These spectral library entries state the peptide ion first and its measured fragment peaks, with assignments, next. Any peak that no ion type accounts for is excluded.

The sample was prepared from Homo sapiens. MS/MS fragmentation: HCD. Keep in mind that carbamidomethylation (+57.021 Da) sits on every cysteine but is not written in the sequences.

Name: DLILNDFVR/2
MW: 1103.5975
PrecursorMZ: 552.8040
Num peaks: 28
120.081 9 Imm-F
158.092 2 y1-NH3+
175.119 16 y1+
199.180 14 internal LI-CO
201.123 100 a2+
211.107 1 b2-H2O+
219.149 2 internal FV-CO
227.175 4 internal LI
228.133 5 internal LN
229.118 53 b2+
230.077 1 internal ND
247.144 1 internal FV
257.160 2 y2-NH3+
263.102 2 internal DF
274.187 4 y2+
314.207 2 a3+
342.201 10 b3+
343.160 4 internal LND
377.146 6 internal NDF
404.230 3 y3-NH3+
421.255 29 y3+
519.256 2 y4-NH3+
536.281 10 y4+
633.295 6 y5-NH3+
650.324 47 y5+
746.388 7 y6-NH3+
763.408 75 y6+
876.492 19 y7+
Match confidence: confident

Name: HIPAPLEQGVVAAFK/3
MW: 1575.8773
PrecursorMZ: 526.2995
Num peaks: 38
110.072 7 Imm-H
120.081 9 Imm-F
129.103 18 y1-H2O+
130.086 3 y1-NH3+
147.113 7 y1+
169.097 4 internal PA
171.113 3 internal VA
183.149 7 internal IP-CO
211.144 8 internal IP
223.155 20 a2+
242.150 4 internal VAA
251.150 35 b2+
256.166 3 internal GVV
258.650 31 b5++
266.150 5 internal PAP
276.171 3 y2-H2O+
294.182 16 y2+
327.203 4 internal GVVA
340.187 14 internal PLE
365.219 13 y3+
379.234 20 internal IPAP
379.714 5 b7++
419.241 100 b4+
436.256 25 y4+
472.255 3 b9++
508.279 11 internal PAPLE
516.295 5 b5+
535.325 26 y5+
629.378 30 b6+
634.395 9 y6+
691.415 45 y7+
758.418 10 b7+
802.446 18 y8-NH3+
819.472 16 y8+
930.510 5 y9-H2O+
931.497 5 y9-NH3+
943.500 7 b9+
948.515 11 y9+
Match confidence: confident